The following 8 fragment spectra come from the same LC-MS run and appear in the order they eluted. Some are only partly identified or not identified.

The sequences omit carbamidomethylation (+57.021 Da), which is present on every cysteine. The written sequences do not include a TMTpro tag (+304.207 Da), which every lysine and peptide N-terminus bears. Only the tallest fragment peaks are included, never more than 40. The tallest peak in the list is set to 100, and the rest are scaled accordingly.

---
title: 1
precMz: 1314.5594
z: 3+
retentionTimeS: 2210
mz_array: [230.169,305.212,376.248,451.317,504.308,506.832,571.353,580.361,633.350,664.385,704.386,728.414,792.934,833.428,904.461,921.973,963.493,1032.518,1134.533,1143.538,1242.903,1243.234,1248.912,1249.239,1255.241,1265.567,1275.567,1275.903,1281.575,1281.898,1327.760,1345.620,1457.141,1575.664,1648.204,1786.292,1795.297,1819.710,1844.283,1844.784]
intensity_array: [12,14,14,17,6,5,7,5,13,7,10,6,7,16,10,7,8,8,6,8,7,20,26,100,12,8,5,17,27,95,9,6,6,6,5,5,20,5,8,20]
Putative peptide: AQEAEAQS[Phospho]EDDDEDT[Phospho]EEEQGEEKEK selected as M+1, probability 0.99
Modifications: phosphorylation on S8 and phosphorylation on T15
From protein: Nucleolar MIF4G domain-containing protein 1 (NOM1, Q5C9Z4)
Order not fixed by the main ion series: S8-T15, G20-E21
Ion assignments: 1281.58 = p-98(3+) | 451.32 = y1 | 833.43 = b5 | 376.25 = b1 | 305.21 = tag ion | 633.35 = b3 | 704.39 = b4 | 904.46 = b6 | 1327.76 = y6 | 963.49 = y11-98(2+) | 1032.52 = b7 | 921.97 = y10(2+) | 664.39 = y6(2+) | 571.35 = y4(2+) | 792.93 = y8(2+) | 728.41 = y7(2+) | 504.31 = b2 | 1345.62 = b10-98 | 1575.66 = b12-98 | 1819.71 = b14-98 | 580.36 = y2 | 506.83 = y3(2+)

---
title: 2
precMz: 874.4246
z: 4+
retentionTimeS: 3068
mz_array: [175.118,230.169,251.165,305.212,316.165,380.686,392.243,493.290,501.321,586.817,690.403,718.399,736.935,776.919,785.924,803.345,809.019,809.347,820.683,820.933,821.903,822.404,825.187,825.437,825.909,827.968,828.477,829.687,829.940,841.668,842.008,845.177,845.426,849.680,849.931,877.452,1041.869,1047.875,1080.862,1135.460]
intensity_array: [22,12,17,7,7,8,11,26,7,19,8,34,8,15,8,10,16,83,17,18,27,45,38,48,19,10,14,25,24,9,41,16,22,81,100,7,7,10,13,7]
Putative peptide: STPQPPS[Phospho]GKTT[Phospho]PNSGDVQVTEDAVRR selected as M+2, probability 0.55; alternatively STPQPPSGKT[Phospho]T[Phospho]PNSGDVQVTEDAVRR selected as M+2, probability 0.20; alternatively STPQPPS[Phospho]GKT[Phospho]TPNSGDVQVTEDAVRR selected as M+2, probability 0.10; alternatively other, probability 0.15
Positional isomers that this scan does not fully resolve.
From protein: General transcription factor IIF subunit 1 (GTF2F1, P35269)
Ion assignments (first sequence): 822.40 = y15(2+) isotope | 718.40 = b4 | 821.90 = y15(2+) | 493.29 = b2 | 175.12 = y1 | 586.82 = y10(2+) | 251.17 = y4(2+) | 392.24 = b1 | 690.40 = a4 | 305.21 = tag ion | 501.32 = y4

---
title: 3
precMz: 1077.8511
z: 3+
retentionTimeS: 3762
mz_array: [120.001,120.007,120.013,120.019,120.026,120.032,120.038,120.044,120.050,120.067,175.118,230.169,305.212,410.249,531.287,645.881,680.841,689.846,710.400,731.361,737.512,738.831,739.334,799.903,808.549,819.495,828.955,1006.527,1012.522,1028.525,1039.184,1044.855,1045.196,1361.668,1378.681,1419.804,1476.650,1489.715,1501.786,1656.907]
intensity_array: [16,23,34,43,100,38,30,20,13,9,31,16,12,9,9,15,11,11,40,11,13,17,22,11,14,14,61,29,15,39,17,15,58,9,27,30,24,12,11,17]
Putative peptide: KAPAGQEEPGT[Phospho]PPSS[Phospho]PLSAEQLDR selected as M+1, probability 0.75; alternatively KAPAGQEEPGT[Phospho]PPS[Phospho]SPLSAEQLDR selected as M+1, probability 0.10
Positional isomers that this scan does not fully resolve.
From protein: Uracil-DNA glycosylase (UNG, P13051)
Ion assignments (first sequence): 828.96 = b11-98(2+) | 1045.20 = p-98(3+) isotope | 710.40 = b8(2+) | 1028.53 = y9 | 175.12 = y1 | 1419.80 = b8 | 1378.68 = y13-98 | 1476.65 = y13 | 739.33 = y13(2+) isotope | 1656.91 = b11-98 | 738.83 = y13(2+) | 645.88 = b7(2+) | 1044.86 = p-98(3+) | 808.55 = b2 | 737.51 = b1 | 305.21 = tag ion | 731.36 = y6 | 689.85 = y13-98(2+) | 531.29 = y4

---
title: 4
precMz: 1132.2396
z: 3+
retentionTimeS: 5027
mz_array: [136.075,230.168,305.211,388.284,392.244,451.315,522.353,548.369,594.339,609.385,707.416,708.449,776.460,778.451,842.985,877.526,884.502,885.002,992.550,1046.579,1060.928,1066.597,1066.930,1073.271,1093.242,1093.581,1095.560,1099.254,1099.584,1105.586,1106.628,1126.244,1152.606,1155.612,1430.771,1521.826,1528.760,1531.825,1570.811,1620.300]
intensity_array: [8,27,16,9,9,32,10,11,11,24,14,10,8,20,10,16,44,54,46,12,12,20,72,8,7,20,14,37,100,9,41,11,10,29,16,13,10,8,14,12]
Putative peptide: STTLAVDYPKT[Phospho]PTGS[Phospho]PATEVSAK selected as M+1, probability 0.90; alternatively STTLAVDYPKT[Phospho]PT[Phospho]GSPATEVSAK selected as M+1, probability 0.10
Positional isomers that this scan does not fully resolve.
Modifications: phosphorylation on T11 and phosphorylation on S15
From protein: Lysine-specific demethylase 2B (KDM2B, Q8NHM5)
Order not fixed by the main ion series: P9-K10, P12-S15, P16-E19
Ion assignments (first sequence): 1099.58 = p-98(3+) isotope | 885.00 = b11-98(2+) isotope | 992.55 = b7 | 884.50 = b11-98(2+) | 1106.63 = y8 | 1099.25 = p-98(3+) | 451.32 = y1 | 1155.61 = b8 | 609.39 = y3 | 778.45 = b5 | 877.53 = b6 | 305.21 = tag ion | 1430.77 = y12-98 | 707.42 = b4 | 1095.56 = b15-98(2+) | 1126.24 = p-17(3+) | 594.34 = b3 | 708.45 = y4 | 522.35 = y2 | 842.99 = b10(2+) | 1152.61 = y16-98(2+) | 1528.76 = y12 | 392.24 = b1 | 136.08 = imm Y

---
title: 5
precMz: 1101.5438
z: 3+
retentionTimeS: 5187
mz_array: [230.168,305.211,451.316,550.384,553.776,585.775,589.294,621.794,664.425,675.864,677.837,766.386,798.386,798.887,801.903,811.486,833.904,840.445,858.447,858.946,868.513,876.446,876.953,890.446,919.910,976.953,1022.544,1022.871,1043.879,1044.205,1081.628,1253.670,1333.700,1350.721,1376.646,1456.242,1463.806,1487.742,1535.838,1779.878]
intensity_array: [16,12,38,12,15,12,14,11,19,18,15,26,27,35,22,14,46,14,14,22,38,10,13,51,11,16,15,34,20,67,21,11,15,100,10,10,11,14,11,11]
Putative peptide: LM[Oxidation]YEHNLQRTACNMTYGSFGGVK selected as M+1, probability 0.20; alternatively LMYEHNLQRTACNM[Oxidation]TYGSFGGVK selected as M+1, probability 0.15; alternatively LM[Oxidation]YEHNLQRTACN[Deamidated]MTYGSFGGVK, probability 0.10; alternatively LM[Oxidation]YEHN[Deamidated]LQRTACNMTYGSFGGVK, probability 0.10; alternatively other, probability 0.45
Ion assignments (first sequence): 1350.72 = y10 | 451.32 = y1 | 664.43 = y4 | 675.86 = y10(2+) | 1333.70 = y10-17 | 811.49 = y5 | 1487.74 = b9-18 | 550.38 = y2 | 305.21 = tag ion | 1376.65 = b21(2+)

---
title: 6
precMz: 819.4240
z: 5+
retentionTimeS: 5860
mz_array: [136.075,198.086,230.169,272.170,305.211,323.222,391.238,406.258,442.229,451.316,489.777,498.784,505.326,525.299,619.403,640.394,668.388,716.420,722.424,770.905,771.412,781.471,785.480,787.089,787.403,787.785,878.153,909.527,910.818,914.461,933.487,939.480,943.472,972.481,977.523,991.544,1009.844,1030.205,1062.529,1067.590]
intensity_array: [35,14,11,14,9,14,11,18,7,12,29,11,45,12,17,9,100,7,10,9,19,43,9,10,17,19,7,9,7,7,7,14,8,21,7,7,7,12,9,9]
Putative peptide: YLSIPAVFFLRSVPCDLDVEGTACPNPFSYVPR selected as M+2, probability 0.30; alternatively LAGRVPLIGFAGAPWTLM[Oxidation]TYMVEGGGSSTMAQAK, probability 0.15; alternatively other, probability 0.55
More than one peptide fits the precursor and some of the fragments.
Ion assignments (first sequence): 668.39 = b3 | 781.47 = b4 | 136.08 = imm Y | 272.17 = y2 | 640.39 = a3

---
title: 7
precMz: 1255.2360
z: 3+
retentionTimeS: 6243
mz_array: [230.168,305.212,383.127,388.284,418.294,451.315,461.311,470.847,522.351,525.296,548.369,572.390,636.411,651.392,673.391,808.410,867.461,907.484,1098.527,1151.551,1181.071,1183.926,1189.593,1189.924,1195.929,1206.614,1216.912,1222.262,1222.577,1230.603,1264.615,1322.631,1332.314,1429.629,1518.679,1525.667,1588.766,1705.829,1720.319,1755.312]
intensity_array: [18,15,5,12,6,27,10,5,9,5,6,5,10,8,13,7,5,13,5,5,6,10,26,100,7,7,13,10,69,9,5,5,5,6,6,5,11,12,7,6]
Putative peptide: RPDYAPMES[Phospho]S[Phospho]DEEDEEFQFIKK selected as M+1, probability 0.65; alternatively RPDYAPMES[Phospho]S[Phospho]DEEDEEFQ[Deamidated]FIKK, probability 0.20; alternatively other, probability 0.15
A deamidated peptide is hard to tell from a heavier isotope of the unmodified one.
Ion assignments (first sequence): 451.32 = y1 | 305.21 = tag ion | 673.39 = b3 | 907.48 = b5 | 461.31 = b1 | 636.41 = y5(2+) | 1222.26 = p-98(3+) | 1264.62 = b8 | 572.39 = y4(2+)

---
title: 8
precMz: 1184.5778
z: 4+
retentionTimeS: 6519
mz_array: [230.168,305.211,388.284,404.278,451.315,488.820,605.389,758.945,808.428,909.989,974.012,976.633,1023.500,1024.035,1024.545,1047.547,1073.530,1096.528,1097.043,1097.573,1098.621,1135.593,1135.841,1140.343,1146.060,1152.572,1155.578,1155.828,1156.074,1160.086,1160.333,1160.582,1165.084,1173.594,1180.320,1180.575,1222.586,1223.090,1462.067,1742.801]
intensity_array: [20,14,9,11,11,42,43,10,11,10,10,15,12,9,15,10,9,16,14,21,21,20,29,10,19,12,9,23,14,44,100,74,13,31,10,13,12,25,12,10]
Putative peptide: VKAS[Phospho]PITNDGEDEFVPSDGLDKDEYTFS[Phospho]PGK selected as M+1, probability 0.85; alternatively other, probability 0.15
Modifications: phosphorylation on S4 and phosphorylation on S28
From protein: DNA topoisomerase 2-beta (TOP2B, Q02880)
Order not fixed by the main ion series: K2-F14, P16-S28, P29-G30
Ion assignments: 605.39 = y3 | 488.82 = b4-98(2+) | 1173.59 = y16-98(2+) | 1223.09 = y16(2+) isotope | 1146.06 = b15(2+) | 1096.53 = b14(2+) | 976.63 = b4-98 | 1024.55 = y13-98(2+) isotope | 305.21 = tag ion | 1222.59 = y16(2+) | 404.28 = b1 | 451.32 = y1 | 1047.55 = b14-98(2+) | 758.95 = b9-98(2+) | 974.01 = b13-98(2+) | 1024.04 = y13-98(2+)

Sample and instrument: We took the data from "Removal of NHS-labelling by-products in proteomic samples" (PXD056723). Organisms in this study: Homo sapiens and Bos taurus. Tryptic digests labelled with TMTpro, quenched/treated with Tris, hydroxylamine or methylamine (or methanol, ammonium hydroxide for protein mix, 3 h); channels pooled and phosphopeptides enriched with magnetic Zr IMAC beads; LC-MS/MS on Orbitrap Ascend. Conditions of this sample: strain: Expi293; material: cell line tryptic peptides; treatment: pooled quench conditions; extract: phosphopeptide enriched (Zr IMAC); pooled channels: Tris, hydroxylamine, methylamine quench. Digested with trypsin. The instrument in this experiment was Orbitrap Ascend; ions were fragmented by HCD.